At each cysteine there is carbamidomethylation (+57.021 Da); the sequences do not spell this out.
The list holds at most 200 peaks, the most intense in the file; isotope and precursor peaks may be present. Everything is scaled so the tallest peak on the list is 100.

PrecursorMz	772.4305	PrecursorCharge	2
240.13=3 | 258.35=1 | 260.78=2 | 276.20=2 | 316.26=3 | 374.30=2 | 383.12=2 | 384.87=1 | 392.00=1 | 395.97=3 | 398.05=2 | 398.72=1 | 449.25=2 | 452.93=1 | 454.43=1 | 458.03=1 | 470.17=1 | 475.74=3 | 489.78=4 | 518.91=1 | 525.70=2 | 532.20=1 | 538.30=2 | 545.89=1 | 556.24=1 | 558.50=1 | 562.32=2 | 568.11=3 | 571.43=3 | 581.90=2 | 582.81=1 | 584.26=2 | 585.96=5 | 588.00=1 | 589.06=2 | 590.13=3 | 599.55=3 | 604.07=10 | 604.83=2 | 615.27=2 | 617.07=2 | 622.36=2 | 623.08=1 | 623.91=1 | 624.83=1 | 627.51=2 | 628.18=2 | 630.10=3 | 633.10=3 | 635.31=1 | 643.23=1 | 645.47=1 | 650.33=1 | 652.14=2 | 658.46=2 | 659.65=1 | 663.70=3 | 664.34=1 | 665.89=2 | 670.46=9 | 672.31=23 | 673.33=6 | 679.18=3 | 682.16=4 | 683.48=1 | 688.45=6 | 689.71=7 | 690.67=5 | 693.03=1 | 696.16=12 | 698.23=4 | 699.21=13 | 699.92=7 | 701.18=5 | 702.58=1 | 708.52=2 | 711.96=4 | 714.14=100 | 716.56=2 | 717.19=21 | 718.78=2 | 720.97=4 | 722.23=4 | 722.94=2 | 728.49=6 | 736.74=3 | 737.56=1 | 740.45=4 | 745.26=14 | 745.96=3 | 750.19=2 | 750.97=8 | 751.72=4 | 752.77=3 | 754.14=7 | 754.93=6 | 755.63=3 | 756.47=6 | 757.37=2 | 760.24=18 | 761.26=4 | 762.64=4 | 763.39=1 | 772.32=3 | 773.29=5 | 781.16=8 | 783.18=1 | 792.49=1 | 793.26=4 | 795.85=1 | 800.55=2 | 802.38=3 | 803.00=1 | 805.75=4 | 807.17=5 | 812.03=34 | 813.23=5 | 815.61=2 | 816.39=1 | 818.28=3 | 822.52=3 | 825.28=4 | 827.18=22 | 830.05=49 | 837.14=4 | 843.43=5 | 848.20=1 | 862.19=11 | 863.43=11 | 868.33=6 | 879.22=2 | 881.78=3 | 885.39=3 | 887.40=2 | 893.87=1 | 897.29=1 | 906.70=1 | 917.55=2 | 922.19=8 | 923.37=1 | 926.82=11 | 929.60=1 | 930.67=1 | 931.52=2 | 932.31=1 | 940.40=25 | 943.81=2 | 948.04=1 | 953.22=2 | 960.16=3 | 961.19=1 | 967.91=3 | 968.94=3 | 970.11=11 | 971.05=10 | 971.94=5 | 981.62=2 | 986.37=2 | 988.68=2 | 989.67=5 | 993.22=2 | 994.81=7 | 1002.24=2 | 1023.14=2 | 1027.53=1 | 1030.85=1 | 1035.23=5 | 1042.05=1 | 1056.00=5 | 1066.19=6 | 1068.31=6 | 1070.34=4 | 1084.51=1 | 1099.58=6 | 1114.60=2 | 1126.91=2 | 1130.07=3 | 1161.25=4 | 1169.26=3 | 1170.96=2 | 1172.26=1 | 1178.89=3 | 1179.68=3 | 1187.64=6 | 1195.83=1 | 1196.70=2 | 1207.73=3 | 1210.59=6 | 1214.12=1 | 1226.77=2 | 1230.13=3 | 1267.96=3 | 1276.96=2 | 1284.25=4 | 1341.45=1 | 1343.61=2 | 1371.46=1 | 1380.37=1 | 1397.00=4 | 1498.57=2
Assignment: SIM[+15.9949]QQIIPEDLLK
Estimated confidence: 0.99
Mods: oxidation on M3
Chemical formula: C68H118N16O22S
Intensity explained: 30%
Backbone bonds with an ion: 4 of 12
Organism: Trichococcus patagoniensis
Observed mass: 1542.846 Da
Fragment matches: 604.07 b5, 672.31 y11 2+, 696.16 y6-H2O, 699.21 b6-H2O, 714.14 y6, 717.19 b6, 827.18 y7, 830.05 b7, 940.40 y8

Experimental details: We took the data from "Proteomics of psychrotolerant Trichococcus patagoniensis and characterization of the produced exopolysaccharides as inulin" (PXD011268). Sample: Trichococcus patagoniensis. The study examines cold adaptation in the psychrotolerant bacterium Trichococcus patagoniensis, which grows best at 30 °C but can grow below 0 °C and produces exopolysaccharide in the cold. Proteomes of cells grown at 0 °C and 30 °C were compared in quadruplicate cultures. Each sample was split into 4 gel slices, and the exopolysaccharide was characterised. Sample conditions: strain: DSM 18806T; material: cells; treatment: growth at 0 °C; extract: French press lysate, in-gel tryptic digest; fraction: gel slice c. Cleavage enzyme: trypsin. The peptide ions were fragmented by CID; the mass spectrometer was LTQ Orbitrap. The fragment scans are low resolution (about ±0.5 m/z).